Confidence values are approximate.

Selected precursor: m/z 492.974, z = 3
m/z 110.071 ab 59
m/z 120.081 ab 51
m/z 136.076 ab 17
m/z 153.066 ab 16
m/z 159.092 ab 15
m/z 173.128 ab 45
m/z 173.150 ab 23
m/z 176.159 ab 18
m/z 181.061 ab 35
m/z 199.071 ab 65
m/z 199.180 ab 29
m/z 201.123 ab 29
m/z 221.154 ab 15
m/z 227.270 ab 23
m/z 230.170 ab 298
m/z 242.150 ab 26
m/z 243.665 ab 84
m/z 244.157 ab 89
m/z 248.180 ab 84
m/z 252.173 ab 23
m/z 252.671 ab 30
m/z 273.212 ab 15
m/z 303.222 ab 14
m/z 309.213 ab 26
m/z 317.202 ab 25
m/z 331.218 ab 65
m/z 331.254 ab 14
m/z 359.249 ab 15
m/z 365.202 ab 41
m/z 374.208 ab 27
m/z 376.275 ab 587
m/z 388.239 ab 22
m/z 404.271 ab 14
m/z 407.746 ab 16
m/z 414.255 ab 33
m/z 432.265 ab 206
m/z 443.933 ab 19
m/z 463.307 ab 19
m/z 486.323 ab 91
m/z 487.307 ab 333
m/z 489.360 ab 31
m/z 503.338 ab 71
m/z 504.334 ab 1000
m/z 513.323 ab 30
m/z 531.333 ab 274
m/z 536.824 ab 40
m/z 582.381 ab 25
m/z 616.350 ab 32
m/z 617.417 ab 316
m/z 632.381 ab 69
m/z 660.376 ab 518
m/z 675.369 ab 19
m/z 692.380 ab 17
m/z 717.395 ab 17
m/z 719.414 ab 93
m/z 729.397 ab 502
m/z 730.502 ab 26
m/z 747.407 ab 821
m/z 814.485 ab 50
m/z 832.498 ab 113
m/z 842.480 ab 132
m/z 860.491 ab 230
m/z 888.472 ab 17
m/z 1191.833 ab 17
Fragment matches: 376.275 y1 | 504.334 y2 | 252.671 y2²⁺ | 617.417 y3 | 309.213 y3²⁺ | 730.502 y4 | 331.218 b1 | 432.265 b2 | 531.333 b3 | 660.376 b4 | 747.407 b5 | 860.491 b6 | 359.249 y1-NH3 | 486.323 y2-H2O | 487.307 y2-NH3 | 244.157 y2-NH3²⁺ | 414.255 b2-H2O | 513.323 b3-H2O | 729.397 b5-H2O | 842.480 b6-H2O | 303.222 a1 | 404.271 a2 | 503.338 a3 | 632.381 a4 | 719.414 a5 | 832.498 a6 | 173.128 int TV-CO | 201.123 int TV | 242.150 int IQ | 230.170 whole tag
First choice: (tmt)-TTVESLIQK(tmt)
Reliability: firm, 99%
PTMs: a TMT 6/10/11-plex tag on the N-terminus and a TMT 6/10/11-plex tag on K9
Chemical formula: C60[13C]8H119N13[15N]2O20
Calculated mass: 1475.8965 Da
Bond coverage: 8 of 8
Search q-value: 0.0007
Taxon: Homo sapiens
Measured neutral mass: 1475.900 Da
Peptide ends: one end was not made by the enzyme

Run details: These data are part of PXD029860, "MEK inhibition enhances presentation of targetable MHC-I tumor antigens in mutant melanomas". This sample is of Homo sapiens origin. The study asks how MEK inhibition changes the repertoire of MHC-I-presented peptides in NRAS or BRAF mutant melanoma cell lines. Quantitative immunopeptidomics, with ubiquitination and protein expression profiling, compared MEK inhibitor-treated cells with controls to find upregulated tumor antigens that can then be targeted with pMHC-specific T cell engagers and antibody drug conjugates. The sample: strain: SK-MEL-28; material: melanoma cells. Proteolytic enzyme: trypsin. The mass spectrometer used was Orbitrap Exploris 480, with HCD as the fragmentation method.